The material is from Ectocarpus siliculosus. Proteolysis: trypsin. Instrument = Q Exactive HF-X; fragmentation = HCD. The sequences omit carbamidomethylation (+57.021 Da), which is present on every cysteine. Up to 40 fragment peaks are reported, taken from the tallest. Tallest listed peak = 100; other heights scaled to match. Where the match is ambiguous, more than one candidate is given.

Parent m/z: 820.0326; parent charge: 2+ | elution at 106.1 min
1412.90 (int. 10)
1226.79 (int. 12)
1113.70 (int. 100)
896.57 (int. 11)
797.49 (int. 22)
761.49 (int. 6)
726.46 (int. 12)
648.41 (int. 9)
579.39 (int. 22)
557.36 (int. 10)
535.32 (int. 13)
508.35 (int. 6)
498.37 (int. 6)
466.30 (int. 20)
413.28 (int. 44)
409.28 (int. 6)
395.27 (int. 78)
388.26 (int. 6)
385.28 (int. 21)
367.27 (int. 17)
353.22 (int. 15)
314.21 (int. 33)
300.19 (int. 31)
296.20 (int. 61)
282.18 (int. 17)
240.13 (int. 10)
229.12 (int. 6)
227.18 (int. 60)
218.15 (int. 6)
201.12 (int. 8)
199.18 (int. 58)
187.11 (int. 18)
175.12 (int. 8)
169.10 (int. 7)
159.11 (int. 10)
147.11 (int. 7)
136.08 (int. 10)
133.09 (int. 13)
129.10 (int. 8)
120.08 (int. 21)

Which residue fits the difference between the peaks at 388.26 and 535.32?
Observed 147.06, residue mass 147.07, matched to phenylalanine (F).

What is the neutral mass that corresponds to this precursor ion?
Evaluating 2 × (m/z − 1.00728) gives 1638.051 Da.

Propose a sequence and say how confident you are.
{"LISVIPAALLLFAVAK": "99%"}

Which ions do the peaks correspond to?
147.11 is y1 +K, 218.15 is y2 +A, 388.26 is y4 +AV, 535.32 is y5 +F, 648.41 is y6 +L, 761.49 is y7 +L, 1113.70 is y11, 557.36 is y11²⁺, 1226.79 is y12 +I, 1412.90 is y14 +SV, 227.18 is b2 +LI, 314.21 is b3 +S, 413.28 is b4 +V, 129.10 is y1-H2O, 201.12 is y2-NH3, 300.19 is y3-NH3, 296.20 is b3-H2O, 395.27 is b4-H2O, 508.35 is b5-H2O, 199.18 is a2, 385.28 is a4, 159.11 is int. SV-CO, 169.10 is int. PA, 187.11 is int. SV, 240.13 is int. PAA, 282.18 is int. IPA, 353.22 is int. IPAA, 466.30 is int. PAALL, 579.39 is int. PAALLL, 120.08 is Imm-F